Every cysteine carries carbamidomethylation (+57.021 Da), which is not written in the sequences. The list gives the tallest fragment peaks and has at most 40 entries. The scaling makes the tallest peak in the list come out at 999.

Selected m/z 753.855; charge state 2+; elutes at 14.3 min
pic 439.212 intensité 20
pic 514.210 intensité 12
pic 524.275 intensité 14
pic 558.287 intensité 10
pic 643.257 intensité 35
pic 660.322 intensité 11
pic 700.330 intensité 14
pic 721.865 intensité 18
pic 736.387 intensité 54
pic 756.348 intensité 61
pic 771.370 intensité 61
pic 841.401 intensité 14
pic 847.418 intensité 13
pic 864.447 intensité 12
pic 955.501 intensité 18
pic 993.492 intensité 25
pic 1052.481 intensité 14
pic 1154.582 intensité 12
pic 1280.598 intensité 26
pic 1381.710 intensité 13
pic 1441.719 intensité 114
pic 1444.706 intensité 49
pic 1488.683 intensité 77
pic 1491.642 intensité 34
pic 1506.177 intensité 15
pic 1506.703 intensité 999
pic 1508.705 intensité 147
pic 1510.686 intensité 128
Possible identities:
- PESAEEQPSLYEK | high
Modified residues: none
Share of listed intensity explained: 58%
Bonds covered: 4 of 12
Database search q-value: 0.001
Source protein: Novel acetylcholine receptor chaperone (Tmem35a, Q9D328)
Protein positions: 146-158
Organism: Mus musculus
Assignments: y6 736.39, y7 864.45, y8 993.49, y11 1280.60, b5 514.21, b6 643.26, y7-NH3 847.42, p 1506.70

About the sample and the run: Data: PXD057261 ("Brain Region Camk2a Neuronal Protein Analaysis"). Sample origin: Mus musculus. Experimental condition: extract: BONCAT-labelled protein enrichment (DBCO beads). The protein sample was treated with trypsin for digestion. The instrument in this experiment was timsTOF Pro.